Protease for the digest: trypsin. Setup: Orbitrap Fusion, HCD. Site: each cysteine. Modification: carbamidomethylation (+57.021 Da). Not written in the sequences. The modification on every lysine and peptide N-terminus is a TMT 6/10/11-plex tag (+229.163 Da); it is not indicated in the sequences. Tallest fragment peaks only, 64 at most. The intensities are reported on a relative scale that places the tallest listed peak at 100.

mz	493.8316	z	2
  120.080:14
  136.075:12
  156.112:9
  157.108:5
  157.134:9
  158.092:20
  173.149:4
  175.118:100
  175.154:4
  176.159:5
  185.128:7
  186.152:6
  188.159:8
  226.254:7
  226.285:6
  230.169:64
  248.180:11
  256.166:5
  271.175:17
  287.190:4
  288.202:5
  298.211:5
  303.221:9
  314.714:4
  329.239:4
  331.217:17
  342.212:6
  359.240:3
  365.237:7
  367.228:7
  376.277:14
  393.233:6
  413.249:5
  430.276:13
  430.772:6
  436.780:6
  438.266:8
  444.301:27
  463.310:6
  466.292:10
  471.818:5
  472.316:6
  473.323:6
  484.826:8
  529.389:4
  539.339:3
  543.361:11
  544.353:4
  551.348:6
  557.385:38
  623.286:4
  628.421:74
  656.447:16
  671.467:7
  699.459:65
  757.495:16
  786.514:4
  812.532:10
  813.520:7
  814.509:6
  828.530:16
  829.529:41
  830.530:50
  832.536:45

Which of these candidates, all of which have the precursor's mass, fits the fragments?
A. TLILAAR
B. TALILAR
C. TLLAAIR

TLLAAIR, choice C. Matched b and y ions stand at 8 for A, 7 for B and 11 for C.

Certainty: 0.99
Peak annotations:
- 175.118: y1
- 628.421: b4
- 699.459: b5
- 230.169: whole tag
- 557.385: b3
- 444.301: b2
- 158.092: y1-NH3
- 331.217: b1
- 271.175: y2-NH3
- 656.447: y6
- 430.276: y4
- 543.361: y5
- 157.134: internal LA-CO
- 303.221: a1
- 484.826: p-H2O 2+
- 185.128: internal LA
- 671.467: a5
- 342.212: y3-NH3
- 288.202: y2
- 298.211: internal LLA
- 256.166: internal LAA
- 413.249: y4-NH3
- 157.108: y1-H2O
- 529.389: a3
- 359.240: y3